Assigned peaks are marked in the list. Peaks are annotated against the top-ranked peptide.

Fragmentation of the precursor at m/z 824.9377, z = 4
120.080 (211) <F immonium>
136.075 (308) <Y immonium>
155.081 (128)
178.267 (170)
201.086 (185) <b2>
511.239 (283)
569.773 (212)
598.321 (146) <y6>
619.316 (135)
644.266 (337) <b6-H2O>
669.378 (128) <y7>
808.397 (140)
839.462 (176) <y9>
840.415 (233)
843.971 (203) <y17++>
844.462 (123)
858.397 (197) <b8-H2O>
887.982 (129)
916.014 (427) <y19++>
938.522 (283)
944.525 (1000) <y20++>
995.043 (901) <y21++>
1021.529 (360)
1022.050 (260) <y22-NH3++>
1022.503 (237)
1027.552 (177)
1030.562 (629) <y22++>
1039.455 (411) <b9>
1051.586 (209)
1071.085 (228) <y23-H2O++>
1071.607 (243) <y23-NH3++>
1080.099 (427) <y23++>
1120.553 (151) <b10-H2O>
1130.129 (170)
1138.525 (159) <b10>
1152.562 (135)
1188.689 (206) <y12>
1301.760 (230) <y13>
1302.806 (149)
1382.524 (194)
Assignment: EAFENAITYVVATGGSTNAVLHLVAVAHSAGVK
Reliability: fairly high
Modified residues: none
Precursor mass error: +0.5 ppm
Bonds covered: 13 of 32
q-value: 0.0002
Order not shown by the fragments: E1-A2, F3-Y9, G15-S16, T17-V20, H22-V24, A25-V26, H28-K33

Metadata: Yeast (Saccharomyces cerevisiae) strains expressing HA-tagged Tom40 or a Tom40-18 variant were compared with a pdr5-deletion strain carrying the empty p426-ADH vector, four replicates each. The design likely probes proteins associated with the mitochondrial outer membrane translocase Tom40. Experimental condition: organism: Saccharomyces cerevisiae. The digest was prepared with trypsin. Acquired with HCD fragmentation.